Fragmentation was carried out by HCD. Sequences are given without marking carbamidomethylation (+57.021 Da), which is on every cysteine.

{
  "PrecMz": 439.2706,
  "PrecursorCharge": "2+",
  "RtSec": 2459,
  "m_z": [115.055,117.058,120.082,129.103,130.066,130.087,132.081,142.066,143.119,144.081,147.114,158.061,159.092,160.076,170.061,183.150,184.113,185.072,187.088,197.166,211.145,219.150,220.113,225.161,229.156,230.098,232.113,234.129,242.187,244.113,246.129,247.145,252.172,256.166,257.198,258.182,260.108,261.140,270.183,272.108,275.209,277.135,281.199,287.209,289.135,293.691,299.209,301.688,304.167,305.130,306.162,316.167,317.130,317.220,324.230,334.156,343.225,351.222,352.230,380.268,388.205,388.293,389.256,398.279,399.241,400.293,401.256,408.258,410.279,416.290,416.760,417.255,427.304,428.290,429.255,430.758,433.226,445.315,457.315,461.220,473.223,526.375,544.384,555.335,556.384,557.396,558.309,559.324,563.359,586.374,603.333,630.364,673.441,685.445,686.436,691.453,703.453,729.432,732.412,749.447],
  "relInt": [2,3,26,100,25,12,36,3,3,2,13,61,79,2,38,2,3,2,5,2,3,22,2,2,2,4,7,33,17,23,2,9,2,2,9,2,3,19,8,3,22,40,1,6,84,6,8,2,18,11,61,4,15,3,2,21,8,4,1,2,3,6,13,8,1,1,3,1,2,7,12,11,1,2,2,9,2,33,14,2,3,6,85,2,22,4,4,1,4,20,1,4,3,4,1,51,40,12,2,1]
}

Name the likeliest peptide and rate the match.
WFVGLKK (prob. 99%)

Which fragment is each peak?
y1 at 147.114, y2 at 275.209, y3 at 388.293, y4 at 445.315, y5 at 544.384, y6 at 691.453, b2 at 334.156, b3 at 433.226, b5 at 603.333, y1-H2O at 129.103, y1-NH3 at 130.087, y2-H2O at 257.198, y2-NH3 at 258.182, y4-H2O at 427.304, y4-NH3 at 428.290, a2 at 306.162, precursor-NH3++ at 430.758, internal VGL at 270.183, internal GLK at 299.209, internal FVG at 304.167, internal VGLK at 398.279, internal FVGL at 417.255, imm F at 120.082, imm W at 159.092